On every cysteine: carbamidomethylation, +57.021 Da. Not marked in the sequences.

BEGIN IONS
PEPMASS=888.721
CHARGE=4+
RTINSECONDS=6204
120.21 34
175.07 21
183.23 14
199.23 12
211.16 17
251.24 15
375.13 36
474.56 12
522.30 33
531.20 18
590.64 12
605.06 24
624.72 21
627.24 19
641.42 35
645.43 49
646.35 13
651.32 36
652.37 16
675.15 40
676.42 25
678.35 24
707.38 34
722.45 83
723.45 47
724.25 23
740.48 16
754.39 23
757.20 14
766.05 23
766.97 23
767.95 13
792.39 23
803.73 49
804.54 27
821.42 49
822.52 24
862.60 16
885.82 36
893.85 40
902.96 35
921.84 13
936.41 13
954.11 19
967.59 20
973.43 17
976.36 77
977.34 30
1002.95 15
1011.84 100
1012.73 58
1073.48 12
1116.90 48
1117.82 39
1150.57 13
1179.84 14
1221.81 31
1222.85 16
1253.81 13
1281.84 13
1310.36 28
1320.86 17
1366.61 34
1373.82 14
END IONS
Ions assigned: y1 +R 175.07 | y3 +AE 375.13 | y4 +F 522.30 | y5 +E 651.32 | y6 +A 722.45 | y7 +V 821.42 | y14++ 766.05 | b14++ 754.39 | b15++ +V 803.73 | b17++ +PT 902.96 | b18++ +F 976.36 | b19++ +A 1011.84 | b20+++ +P 707.38 | b21++ +L 1116.90 | b26++ 1366.61 | b11-NH3 1150.57 | immonium F 120.21 | y5 13C 652.37 | y6 13C 723.45 | y7 13C 822.52
Sequence: LKANRPAGDFPLPEVPTFAPLVGDDLVAEFAER - very likely
PTMs: none; Calculated mass: 3550.8460 Da

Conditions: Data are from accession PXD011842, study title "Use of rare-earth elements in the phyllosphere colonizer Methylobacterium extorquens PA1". The sample comes from Methylorubrum extorquens PA1. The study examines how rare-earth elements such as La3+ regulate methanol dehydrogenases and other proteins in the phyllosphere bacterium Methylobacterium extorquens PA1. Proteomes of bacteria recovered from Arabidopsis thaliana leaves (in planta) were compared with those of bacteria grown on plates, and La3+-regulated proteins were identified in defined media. Conditions of this sample: strain: PA1; material: bacterial cells. The proteins had been digested by trypsin. Tandem mass spectra were obtained on Orbitrap Fusion by means of HCD fragmentation. MS2 resolution: low (0.5 m/z tolerance).